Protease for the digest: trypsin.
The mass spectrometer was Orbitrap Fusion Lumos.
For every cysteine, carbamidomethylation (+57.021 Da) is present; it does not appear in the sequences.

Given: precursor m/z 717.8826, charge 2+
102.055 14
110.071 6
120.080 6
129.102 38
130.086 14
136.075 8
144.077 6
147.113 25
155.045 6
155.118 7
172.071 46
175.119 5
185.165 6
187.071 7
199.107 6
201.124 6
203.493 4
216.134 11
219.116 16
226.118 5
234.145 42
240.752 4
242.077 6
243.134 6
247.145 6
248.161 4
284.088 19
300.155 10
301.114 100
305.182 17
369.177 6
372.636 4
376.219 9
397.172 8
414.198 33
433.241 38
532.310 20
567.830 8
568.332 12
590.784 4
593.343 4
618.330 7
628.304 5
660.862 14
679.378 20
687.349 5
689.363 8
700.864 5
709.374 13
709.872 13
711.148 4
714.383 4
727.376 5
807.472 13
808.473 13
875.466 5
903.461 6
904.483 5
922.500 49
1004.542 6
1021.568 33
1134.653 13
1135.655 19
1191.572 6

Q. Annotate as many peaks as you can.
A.
mz,ion
147.11,y1 +K
234.15,y2 +S
305.18,y3 +A
376.22,y4 +A
433.24,y5 +G
532.31,y6 +V
679.38,y7 +F
807.47,y8 +K
922.50,y9 +D
1021.57,y10 +V
1134.65,y11 +L
567.83,y11²⁺
660.86,y13²⁺ +GE
172.07,b2 +NG
301.11,b3 +E
414.20,b4 +L
903.46,b8
129.10,y1-H2O
130.09,y1-NH3
216.13,y2-H2O
904.48,y9-H2O
1004.54,y10-NH3
155.05,b2-NH3
284.09,b3-NH3
397.17,b4-NH3
144.08,a2
875.47,a8
709.37,parent-NH3²⁺
187.07,internal-GE
243.13,internal-EL
247.15,internal-FV
300.16,internal-GEL
102.06,Imm-E
120.08,Imm-F
709.87,parent-NH3²⁺ M+1
808.47,y8 M+1

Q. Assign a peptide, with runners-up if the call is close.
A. NGELVDKFVGAASK, almost certain

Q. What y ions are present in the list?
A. y1, y2, y3, y4, y5, y6, y7, y8, y9, y10, y11 and y13.